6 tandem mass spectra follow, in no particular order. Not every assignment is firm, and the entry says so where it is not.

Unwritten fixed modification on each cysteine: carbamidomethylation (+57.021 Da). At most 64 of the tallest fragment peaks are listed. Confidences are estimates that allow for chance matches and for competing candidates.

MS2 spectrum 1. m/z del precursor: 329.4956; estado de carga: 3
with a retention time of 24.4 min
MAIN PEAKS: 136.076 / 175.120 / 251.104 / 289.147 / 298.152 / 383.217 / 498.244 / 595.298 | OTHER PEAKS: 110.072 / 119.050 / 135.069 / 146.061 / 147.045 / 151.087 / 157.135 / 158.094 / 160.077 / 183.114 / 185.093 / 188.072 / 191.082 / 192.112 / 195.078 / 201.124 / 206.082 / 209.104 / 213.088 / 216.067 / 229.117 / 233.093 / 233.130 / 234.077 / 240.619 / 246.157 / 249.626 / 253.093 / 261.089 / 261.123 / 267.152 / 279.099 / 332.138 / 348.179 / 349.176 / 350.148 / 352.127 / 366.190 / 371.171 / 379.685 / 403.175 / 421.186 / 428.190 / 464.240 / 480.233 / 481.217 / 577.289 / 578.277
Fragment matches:
mz,ion
110.072,imm(H)
136.076,imm(Y)
158.094,y1-NH3+
175.120,y1+
185.093,PD-CO internal
192.112,y3++
201.124,a2+
209.104,HA internal
213.088,PD internal
229.117,b2+
233.130,YP-CO internal
240.619,y4-H2O++
246.157,y2+
249.626,y4++
251.104,DY-CO internal
253.093,DH internal
261.123,YP internal
279.099,DY internal
289.147,y5-H2O++
298.152,y5++
350.148,PDH internal
366.190,y3-NH3+
371.171,y6-NH3++
379.685,y6++
383.217,y3+
421.186,PDHA internal
428.190,y7-H2O++
480.233,y4-H2O+
481.217,y4-NH3+
498.244,y4+
577.289,y5-H2O+
595.298,y5+
Assignment: LDYPDHAR, 99%
Elemental formula: C43H63N13O14; Bond coverage: 6 of 7; Source protein: Transmembrane protein 79 (TMEM79, Q9BSE2); Organism: Homo sapiens; Precursor neutral mass: 985.465 Da

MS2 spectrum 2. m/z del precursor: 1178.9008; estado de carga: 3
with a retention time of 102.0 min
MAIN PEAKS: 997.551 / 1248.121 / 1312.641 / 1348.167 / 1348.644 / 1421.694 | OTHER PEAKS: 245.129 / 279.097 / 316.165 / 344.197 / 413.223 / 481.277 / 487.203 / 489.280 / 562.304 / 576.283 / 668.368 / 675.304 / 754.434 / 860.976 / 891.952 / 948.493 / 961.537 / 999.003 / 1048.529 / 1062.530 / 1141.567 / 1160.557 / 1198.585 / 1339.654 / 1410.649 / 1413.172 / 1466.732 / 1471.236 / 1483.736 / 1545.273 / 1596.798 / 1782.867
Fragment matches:
mz,ion
245.129,PF internal
279.097,b2+
316.165,APF internal
344.197,PFV internal
489.280,y4+
562.304,PFVFA internal
675.304,b6-H2O+
754.434,y6+
891.952,y15++
997.551,y9+
999.003,y17++
1048.529,y18++
1062.530,y28+++
1141.567,y20++
1198.585,y21++
1248.121,y22++
1312.641,y23++
1339.654,y24-NH3++
1348.167,y24++
1413.172,y25-NH3++
1421.694,y25++
1471.236,y26++
1483.736,y13+
1596.798,y14+
1782.867,y15+
Assignment: YDAPFVFAEVNADVVDWIQQDDGSVHKSINR, 99%
Elemental formula: C158H232N42O51; Bond coverage: 17 of 30; Source protein: Protein-glutamine gamma-glutamyltransferase 2 (TGM2, P21980); Organism: Homo sapiens; Precursor neutral mass: 3533.681 Da

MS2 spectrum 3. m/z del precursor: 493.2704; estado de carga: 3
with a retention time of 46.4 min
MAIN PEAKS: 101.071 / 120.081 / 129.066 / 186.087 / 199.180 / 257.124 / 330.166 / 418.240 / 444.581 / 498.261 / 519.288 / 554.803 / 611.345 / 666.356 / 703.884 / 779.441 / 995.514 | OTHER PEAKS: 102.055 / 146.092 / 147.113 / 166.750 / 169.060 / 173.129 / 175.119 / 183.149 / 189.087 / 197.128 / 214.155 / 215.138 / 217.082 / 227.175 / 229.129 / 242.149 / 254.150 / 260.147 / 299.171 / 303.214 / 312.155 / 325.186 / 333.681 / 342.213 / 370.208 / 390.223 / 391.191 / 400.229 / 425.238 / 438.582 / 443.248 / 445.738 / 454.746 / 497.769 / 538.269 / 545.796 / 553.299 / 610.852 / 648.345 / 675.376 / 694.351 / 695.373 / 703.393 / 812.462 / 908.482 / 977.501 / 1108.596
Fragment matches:
mz,ion
101.071,a2+
102.055,imm(E)
120.081,imm(F)
129.066,b2+
147.113,y1+
186.087,GQ internal
189.087,SE-CO internal
199.180,LI-CO internal
214.155,QL-CO internal
217.082,SE internal
227.175,LI internal
229.129,a3+
242.149,QL internal
257.124,b3+
260.147,y4++
299.171,GQL internal
303.214,y2+
312.155,ISE-H2O internal
330.166,ISE internal
333.681,y5++
342.213,a4+
370.208,b4+
390.223,y6++
400.229,y3-H2O+
418.240,y3+
443.248,LISE internal
445.738,y7-H2O++
454.746,y7++
498.261,y8++
519.288,y4+
545.796,y9-H2O++
553.299,b6-NH3+
554.803,y9++
611.345,y10++
648.345,y5-H2O+
666.356,y5+
675.376,y11++
695.373,y12-NH3++
703.884,y12++
779.441,y6+
908.482,y7+
977.501,y8-H2O+
995.514,y8+
1108.596,y9+
Assignment: AGQLISELFTN[Deamidated]RK, 50%; else AGQLLSELFTN[Deamidated]RK, 50%
Precursor neutral mass: 1476.789 Da

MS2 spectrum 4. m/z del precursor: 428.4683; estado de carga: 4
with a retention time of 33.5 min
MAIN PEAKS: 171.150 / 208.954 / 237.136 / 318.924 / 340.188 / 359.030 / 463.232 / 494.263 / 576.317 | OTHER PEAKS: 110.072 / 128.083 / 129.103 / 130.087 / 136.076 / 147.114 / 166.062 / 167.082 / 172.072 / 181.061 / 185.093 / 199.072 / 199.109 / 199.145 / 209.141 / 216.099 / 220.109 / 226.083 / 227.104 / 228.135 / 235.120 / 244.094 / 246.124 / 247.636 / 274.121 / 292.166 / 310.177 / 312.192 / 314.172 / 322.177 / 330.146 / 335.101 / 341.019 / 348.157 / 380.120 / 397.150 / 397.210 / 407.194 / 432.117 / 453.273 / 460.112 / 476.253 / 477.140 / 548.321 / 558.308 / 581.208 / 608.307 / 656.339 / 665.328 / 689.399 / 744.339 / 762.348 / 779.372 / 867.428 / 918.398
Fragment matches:
mz,ion
110.072,imm(H)
129.103,y1-H2O+
130.087,y1-NH3+
136.076,imm(Y)
147.114,y1+
167.082,PS-H2O internal
172.072,NG internal
185.093,PS internal
199.109,y3++
209.141,a2+
216.099,NE-CO internal
226.083,NE-H2O internal
227.104,PE internal
228.135,IN internal
235.120,HP internal
237.136,b2+
244.094,NE internal
247.636,y4++
292.166,y2-H2O+
310.177,y2+
322.177,PEI-H2O internal
330.146,PSY-H2O internal
340.188,PEI internal
348.157,PSY internal
397.210,y3+
453.273,PEII internal
463.232,b4+
476.253,y4-H2O+
494.263,y4+
548.321,a5+
558.308,b5-H2O+
576.317,b5+
608.307,y5+
665.328,y6+
689.399,b6+
762.348,y7-NH3+
779.372,y7+
Assignment: VHPEIINENGNPSYK, 99%
Elemental formula: C75H115N21O25; Bond coverage: 11 of 14; Source protein: Thioredoxin domain-containing protein 12 (TXNDC12, O95881); Organism: Homo sapiens; Precursor neutral mass: 1709.844 Da

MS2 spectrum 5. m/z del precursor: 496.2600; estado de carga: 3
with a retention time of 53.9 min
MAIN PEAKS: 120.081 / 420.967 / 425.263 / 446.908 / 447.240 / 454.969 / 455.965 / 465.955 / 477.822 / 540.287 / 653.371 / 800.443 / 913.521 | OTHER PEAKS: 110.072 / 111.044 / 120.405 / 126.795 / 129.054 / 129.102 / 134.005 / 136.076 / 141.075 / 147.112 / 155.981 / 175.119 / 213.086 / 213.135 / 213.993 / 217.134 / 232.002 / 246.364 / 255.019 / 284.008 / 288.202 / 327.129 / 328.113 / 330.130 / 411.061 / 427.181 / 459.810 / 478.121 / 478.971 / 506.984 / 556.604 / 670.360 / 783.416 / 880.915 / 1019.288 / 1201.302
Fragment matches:
mz,ion
110.072,imm(H)
120.081,imm(F)
175.119,y1+
213.086,PN[Deamidated] internal
213.135,y3++
217.134,a2+
288.202,y2+
328.113,PN[Deamidated]D internal
330.130,N[Deamidated]DV internal
425.263,y3+
427.181,PN[Deamidated]DV internal
447.240,y11+++
540.287,y4+
653.371,y5+
670.360,y11++
783.416,y6-NH3+
800.443,y6+
913.521,y7+
Assignment: FPN[Deamidated]DVLFLDHIR, 99%
Elemental formula: C70H103N17O19; Bond coverage: 8 of 11; Source protein: Protein phosphatase 1 regulatory subunit 27 (PPP1R27, Q86WC6); Organism: Homo sapiens; Precursor neutral mass: 1485.758 Da

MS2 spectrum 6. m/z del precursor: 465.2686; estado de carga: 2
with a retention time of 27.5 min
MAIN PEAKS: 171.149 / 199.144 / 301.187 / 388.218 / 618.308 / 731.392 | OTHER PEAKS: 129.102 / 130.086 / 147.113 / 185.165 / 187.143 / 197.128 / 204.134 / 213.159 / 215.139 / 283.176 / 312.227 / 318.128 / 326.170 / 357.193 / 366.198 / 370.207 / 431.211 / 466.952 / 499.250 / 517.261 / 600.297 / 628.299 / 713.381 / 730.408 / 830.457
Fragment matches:
mz,ion
129.102,y1-H2O+
130.086,y1-NH3+
147.113,y1+
171.149,a2+
185.165,VI-CO internal
187.143,IT-CO internal
197.128,IT-H2O internal
199.144,b2+
204.134,y2+
213.159,VI internal
215.139,IT internal
283.176,y3-H2O+
301.187,y3+
312.227,b3+
318.128,TQ[Deamidated]S internal
357.193,y7-H2O++
366.198,y7++
370.207,y4-H2O+
388.218,y4+
431.211,ITQ[Deamidated]S internal
499.250,y5-H2O+
517.261,y5+
600.297,y6-H2O+
618.308,y6+
713.381,y7-H2O+
731.392,y7+
830.457,y8+
Assignment: VVITQ[Deamidated]SPGK, 99%
Elemental formula: C41H72N10O14; Bond coverage: 8 of 8; Precursor neutral mass: 928.523 Da

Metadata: Biological source: Homo sapiens. The proteins underwent trypsin digestion. MS2 fragmentation method: HCD.